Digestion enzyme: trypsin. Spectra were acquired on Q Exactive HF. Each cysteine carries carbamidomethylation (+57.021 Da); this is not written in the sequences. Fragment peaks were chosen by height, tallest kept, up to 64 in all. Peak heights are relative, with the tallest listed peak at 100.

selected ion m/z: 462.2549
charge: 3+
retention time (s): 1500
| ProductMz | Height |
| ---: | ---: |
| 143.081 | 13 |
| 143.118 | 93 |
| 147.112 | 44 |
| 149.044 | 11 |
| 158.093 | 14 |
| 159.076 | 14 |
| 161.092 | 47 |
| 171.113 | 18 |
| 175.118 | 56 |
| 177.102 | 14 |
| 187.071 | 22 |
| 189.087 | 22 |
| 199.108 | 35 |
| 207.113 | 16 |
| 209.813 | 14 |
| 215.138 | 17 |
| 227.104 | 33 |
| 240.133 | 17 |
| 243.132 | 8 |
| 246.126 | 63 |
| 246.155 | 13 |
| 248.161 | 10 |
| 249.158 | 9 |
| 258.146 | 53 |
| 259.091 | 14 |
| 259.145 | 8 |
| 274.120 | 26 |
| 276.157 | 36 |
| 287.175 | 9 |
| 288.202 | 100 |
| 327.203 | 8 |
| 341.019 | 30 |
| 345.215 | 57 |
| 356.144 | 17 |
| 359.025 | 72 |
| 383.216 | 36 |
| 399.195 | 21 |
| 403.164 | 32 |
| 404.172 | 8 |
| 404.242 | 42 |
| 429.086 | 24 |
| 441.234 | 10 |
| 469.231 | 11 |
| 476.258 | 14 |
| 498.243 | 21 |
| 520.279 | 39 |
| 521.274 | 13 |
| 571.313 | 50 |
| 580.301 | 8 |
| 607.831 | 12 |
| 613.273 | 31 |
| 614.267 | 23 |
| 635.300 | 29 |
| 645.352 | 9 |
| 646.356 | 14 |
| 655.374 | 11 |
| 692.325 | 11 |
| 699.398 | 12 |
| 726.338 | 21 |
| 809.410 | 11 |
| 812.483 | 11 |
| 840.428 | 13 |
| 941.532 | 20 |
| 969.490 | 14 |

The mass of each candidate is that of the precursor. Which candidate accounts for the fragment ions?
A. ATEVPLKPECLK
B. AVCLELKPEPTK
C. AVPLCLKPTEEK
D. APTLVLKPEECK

B
Series b and y, matched ions: 1 for A, 9 for B, 4 for C and 1 for D.

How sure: 0.99
Peak identities:
y1 147.112
y2 248.161
y3 345.215
y5 571.313
y6 699.398
y7 812.483
y8 941.532
y10++ 607.831
b2 171.113
y3-H2O 327.203
a2 143.118
internal CLE 403.164